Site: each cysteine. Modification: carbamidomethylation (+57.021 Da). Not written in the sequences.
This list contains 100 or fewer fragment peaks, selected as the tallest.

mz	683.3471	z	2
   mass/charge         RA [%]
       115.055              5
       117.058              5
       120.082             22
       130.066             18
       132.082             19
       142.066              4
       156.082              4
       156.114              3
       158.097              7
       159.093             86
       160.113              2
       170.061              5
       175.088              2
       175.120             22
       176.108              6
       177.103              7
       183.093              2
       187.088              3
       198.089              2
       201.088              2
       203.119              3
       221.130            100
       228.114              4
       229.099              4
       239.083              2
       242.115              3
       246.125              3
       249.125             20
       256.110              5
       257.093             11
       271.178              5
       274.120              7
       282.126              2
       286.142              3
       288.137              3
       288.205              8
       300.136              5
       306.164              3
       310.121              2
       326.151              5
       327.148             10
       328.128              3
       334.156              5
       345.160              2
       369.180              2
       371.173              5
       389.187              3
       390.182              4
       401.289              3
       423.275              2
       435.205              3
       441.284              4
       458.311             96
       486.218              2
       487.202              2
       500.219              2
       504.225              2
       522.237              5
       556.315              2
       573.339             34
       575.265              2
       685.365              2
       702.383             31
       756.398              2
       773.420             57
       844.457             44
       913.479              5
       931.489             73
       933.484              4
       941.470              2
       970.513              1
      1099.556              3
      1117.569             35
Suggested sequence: TFWSAAEDGLIR
ID confidence: confident
Mods: none | Formula: C62H92N16O19 | Intensity explained: 80% | Cleavages seen: 10 of 11 | Protein: WD and tetratricopeptide repeats protein 1 (WDTC1, Q8N5D0) | Taxon: Homo sapiens | Order not shown by the fragments: T1-F2
Matched peaks:
120.082,immonium F
159.093,immonium W
175.120,y1
201.088,AE internal
221.130,a2
246.125,WS-CO internal
249.125,b2
256.110,WS-H2O internal
271.178,y2-NH3
274.120,WS internal
286.142,DGL internal
288.205,y2
306.164,FW-CO internal
327.148,WSA-H2O internal
334.156,FW internal
345.160,WSA internal
401.289,y3
435.205,b3
441.284,y4-NH3
458.311,y4
504.225,b4-H2O
522.237,b4
556.315,y5-NH3
573.339,y5
575.265,b5-H2O
702.383,y6
756.398,y7-NH3
773.420,y7
844.457,y8
913.479,y9-H2O
931.489,y9
1099.556,y10-H2O
1117.569,y10

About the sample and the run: Species of origin: Homo sapiens. Frag. method: HCD.